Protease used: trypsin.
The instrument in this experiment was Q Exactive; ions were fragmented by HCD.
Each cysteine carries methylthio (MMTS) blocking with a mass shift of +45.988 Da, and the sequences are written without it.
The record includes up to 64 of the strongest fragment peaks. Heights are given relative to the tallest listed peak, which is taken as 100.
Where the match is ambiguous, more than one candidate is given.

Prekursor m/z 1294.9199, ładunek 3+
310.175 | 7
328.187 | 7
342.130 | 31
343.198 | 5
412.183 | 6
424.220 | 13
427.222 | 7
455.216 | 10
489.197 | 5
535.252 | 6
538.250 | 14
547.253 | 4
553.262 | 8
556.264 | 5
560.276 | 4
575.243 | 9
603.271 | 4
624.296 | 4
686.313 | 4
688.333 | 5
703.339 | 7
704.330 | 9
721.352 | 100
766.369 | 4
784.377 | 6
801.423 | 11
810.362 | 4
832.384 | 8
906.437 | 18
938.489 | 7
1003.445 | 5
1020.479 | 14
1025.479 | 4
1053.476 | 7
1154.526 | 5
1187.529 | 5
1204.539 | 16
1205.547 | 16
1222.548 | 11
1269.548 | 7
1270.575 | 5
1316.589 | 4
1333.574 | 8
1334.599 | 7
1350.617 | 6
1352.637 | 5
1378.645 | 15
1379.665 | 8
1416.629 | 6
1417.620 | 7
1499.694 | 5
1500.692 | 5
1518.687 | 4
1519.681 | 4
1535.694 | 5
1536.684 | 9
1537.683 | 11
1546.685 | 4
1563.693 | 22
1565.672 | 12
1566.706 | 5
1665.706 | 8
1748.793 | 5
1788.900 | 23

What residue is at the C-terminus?
The residue is lysine (K).

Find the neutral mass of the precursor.
The value is 3881.738 Da, the product of (m/z − 1.00728) and 3.

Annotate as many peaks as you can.
* 310.18 = y2
* 342.13 = int. PED
* 343.20 = b3
* 412.18 = int. PAEN
* 424.22 = y3
* 455.22 = int. PEDI
* 489.20 = int. FPED
* 535.25 = y4-H2O
* 553.26 = y4
* 556.26 = int. PEDIT
* 575.24 = int. PAENY
* 603.27 = y10-NH3²⁺
* 624.30 = y5
* 703.34 = y6-H2O
* 704.33 = y6-NH3
* 721.35 = y6
* 832.38 = y7-NH3
* 906.44 = y8
* 1003.45 = y9-NH3
* 1020.48 = y9
* 1025.48 = a9
* 1053.48 = b9
* 1154.53 = b10
* 1204.54 = y10-H2O
* 1205.55 = b11-CH4SO
* 1222.55 = y10
* 1269.55 = b11
* 1333.57 = y11-NH3
* 1350.62 = y11
* 1416.63 = b12
* 1499.69 = b13-CH4SO
* 1500.69 = b13-CH4SO+i
* 1518.69 = y12-H2O
* 1519.68 = y12-NH3
* 1535.69 = a13
* 1536.68 = y12
* 1537.68 = y12+i
* 1546.69 = b13-NH3
* 1563.69 = b13
* 1665.71 = y13

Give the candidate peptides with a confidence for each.
DKVSLTCM[Oxidation]ITDFFPEDITVEWQW[Oxidation]NGQPAENYK
Est. probability: 90%

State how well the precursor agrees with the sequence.
Computed m/z 1294.9160, giving +3.0 ppm error.